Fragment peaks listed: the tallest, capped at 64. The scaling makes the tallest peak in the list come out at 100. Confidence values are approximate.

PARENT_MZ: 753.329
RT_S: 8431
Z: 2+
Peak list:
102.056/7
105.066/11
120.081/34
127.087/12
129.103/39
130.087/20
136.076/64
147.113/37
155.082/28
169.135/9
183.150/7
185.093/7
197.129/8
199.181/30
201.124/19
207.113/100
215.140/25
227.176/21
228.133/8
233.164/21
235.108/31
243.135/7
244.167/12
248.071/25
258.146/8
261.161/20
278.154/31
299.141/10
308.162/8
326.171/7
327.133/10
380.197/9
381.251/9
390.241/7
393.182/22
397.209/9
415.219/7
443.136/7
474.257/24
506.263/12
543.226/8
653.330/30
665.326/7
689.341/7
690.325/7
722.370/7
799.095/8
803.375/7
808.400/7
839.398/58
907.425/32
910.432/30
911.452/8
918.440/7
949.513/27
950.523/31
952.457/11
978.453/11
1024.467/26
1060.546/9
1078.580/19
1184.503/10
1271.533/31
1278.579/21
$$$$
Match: SFSC(cam)NAGEFLDMK
Assignment confidence: 99%
Modifications: carbamidomethylation on C4 | Chemical formula: C64H96N16O22S2 | Cleavages seen: 10 of 12 | Species: Homo sapiens
Marked peaks: [(102.056, "imm E"), (120.081, "imm F"), (129.103, "y1-18"), (130.087, "y1-17"), (147.113, "y1"), (207.113, "a2"), (235.108, "b2"), (278.154, "y2"), (393.182, "y3"), (506.263, "y4"), (653.330, "y5"), (839.398, "y7"), (910.432, "y8"), (1024.467, "y9"), (1184.503, "y10"), (1271.533, "y11")]

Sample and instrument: Species of origin: Homo sapiens. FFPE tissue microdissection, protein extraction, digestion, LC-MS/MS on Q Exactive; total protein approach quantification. Recorded for this sample: material: colorectal tissue, microdissected cells (FFPE); clinical group: adenoma. Precursor fragmentation: HCD.